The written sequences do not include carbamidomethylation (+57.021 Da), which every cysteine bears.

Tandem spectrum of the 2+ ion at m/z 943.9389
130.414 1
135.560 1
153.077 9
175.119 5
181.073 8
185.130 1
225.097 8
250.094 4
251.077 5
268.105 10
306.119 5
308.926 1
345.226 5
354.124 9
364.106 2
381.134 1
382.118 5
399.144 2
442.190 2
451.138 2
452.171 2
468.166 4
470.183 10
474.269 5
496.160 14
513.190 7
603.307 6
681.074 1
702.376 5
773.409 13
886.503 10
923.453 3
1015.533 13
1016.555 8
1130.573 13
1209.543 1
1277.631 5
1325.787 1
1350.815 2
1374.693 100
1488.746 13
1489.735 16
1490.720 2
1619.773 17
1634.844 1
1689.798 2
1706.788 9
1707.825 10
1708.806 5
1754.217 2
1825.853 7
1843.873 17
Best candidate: (carb)-HSMNPFDEIAVEEAVR
Probability correct: 0.90
Mods: carbamylation on the N-terminus
Cleavages seen: 14 of 15
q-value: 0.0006
Neutral mass: 1885.863 Da
Order taken from the database: A14-V15
Peak identities:
- 175.119: y1
- 345.226: y3
- 474.269: y4
- 603.307: y5
- 702.376: y6
- 773.409: y7
- 886.503: y8
- 1015.533: y9
- 1130.573: y10
- 1277.631: y11
- 1374.693: y12
- 1488.746: y13
- 1619.773: y14
- 1706.788: y15
- 181.073: b1
- 268.105: b2
- 399.144: b3
- 513.190: b4
- 1689.798: y15-NH3
- 250.094: b2-H2O
- 381.134: b3-H2O
- 496.160: b4-NH3
- 153.077: a1
- 185.130: IA internal

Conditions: The study covers Spodoptera frugiperda and Trichoplusia ni. Sample details: strain: High Five; material: cells; extract: tryptic peptides, high pH reversed-phase prefractionated; method: MaxQuant Andromeda peak list, HCD FTMS. Digestion: trypsin. Fragments with a clear isotope pattern were recalculated as singly charged ions.